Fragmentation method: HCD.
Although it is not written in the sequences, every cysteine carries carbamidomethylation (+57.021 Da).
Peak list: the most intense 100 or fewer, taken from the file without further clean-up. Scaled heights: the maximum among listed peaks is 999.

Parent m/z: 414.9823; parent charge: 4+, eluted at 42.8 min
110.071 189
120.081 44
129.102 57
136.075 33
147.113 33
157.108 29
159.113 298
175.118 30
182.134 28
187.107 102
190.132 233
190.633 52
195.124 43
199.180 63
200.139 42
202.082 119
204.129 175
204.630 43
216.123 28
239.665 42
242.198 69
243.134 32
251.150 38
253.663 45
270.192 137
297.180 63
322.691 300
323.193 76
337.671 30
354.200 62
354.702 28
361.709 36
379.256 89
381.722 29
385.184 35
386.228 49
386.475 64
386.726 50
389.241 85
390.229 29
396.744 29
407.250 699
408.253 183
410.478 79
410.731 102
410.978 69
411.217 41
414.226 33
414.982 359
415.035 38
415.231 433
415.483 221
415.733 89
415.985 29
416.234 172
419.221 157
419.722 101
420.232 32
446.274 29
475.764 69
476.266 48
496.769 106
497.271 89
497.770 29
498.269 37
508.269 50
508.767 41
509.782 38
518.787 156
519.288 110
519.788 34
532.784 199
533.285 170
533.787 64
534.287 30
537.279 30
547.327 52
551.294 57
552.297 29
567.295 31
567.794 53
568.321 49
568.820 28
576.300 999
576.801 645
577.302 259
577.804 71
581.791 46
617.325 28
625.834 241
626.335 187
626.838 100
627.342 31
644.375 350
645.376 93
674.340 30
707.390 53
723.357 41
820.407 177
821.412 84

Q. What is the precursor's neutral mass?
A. Neutral mass = 4 × (m/z − 1.00728) = 1655.900 Da.

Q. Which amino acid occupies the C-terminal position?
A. Aspartate, i.e. D.

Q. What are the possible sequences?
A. RLHVSNIPFRFRD, 99%

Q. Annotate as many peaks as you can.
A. immonium H = 110.071, immonium F = 120.081, internal-VS-CO = 159.113, internal-VS = 187.107, b3-H2O++ = 195.124, internal-SN = 202.082, b3++ = 204.129, b3++ isotope = 204.630, a2 = 242.198, internal-LH = 251.150, b4++ = 253.663, b2 = 270.192, b5++ = 297.180, b6++ = 354.200, b6++ isotope = 354.702, a3 = 379.256, b3-H2O = 389.241, b3 = 407.250, b3 isotope = 408.253, precursor-H2O++++ = 410.478, precursor-H2O++++ isotope = 410.731, precursor-H2O++++ 2nd isotope = 410.978, precursor++++ = 414.982, precursor++++ isotope = 415.231, precursor++++ 2nd isotope = 415.483, precursor++++ 3rd isotope = 415.733, y6++ = 419.221, y6++ isotope = 419.722, y7++ = 475.764, y7++ isotope = 476.266, y8++ = 532.784, y8++ isotope = 533.285, y8++ 2nd isotope = 533.787, y8++ 3rd isotope = 534.287, y9-H2O++ = 567.295, y9++ = 576.300, y9++ isotope = 576.801, y9++ 2nd isotope = 577.302, y9++ 3rd isotope = 577.804, y10-NH3++ = 617.325, y10++ = 625.834, y10++ isotope = 626.335, y10++ 2nd isotope = 626.838, y10++ 3rd isotope = 627.342, b6 = 707.390, y5-NH3 = 723.357, y6-NH3 = 820.407, y6-NH3 isotope = 821.412